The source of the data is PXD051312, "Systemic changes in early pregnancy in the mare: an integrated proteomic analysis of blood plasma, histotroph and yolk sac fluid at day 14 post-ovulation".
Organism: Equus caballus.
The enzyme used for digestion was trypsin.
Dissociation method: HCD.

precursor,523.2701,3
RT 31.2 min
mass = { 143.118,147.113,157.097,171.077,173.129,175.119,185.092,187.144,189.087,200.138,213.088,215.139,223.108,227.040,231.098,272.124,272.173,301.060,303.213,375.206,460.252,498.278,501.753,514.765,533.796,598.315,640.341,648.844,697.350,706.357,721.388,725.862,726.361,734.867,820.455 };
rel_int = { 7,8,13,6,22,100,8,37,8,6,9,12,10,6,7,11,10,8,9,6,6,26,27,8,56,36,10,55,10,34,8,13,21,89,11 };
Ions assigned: 175.119: y1; 498.278: y9²⁺; 533.796: y10²⁺; 598.315: y11²⁺; 648.844: y12²⁺; 706.357: y13²⁺; 734.867: y14²⁺; 157.097: b2; 272.124: b3; 697.350: b14²⁺; 721.388: y6-NH3; 820.455: y7-NH3; 725.862: y14-H2O²⁺; 726.361: y14-NH3²⁺; 213.088: internal TE-H2O; 231.098: internal TE
Possible identities:
  VGDTEASAVARAQHR	99%
Elemental formula: C63H106N24O23 | Calculated mass: 1566.7863 Da | Mass error: +1.4 ppm | Cleavages seen: 7 of 14 | Precursor neutral mass: 1566.788 Da | Order taken from the database: S7-H14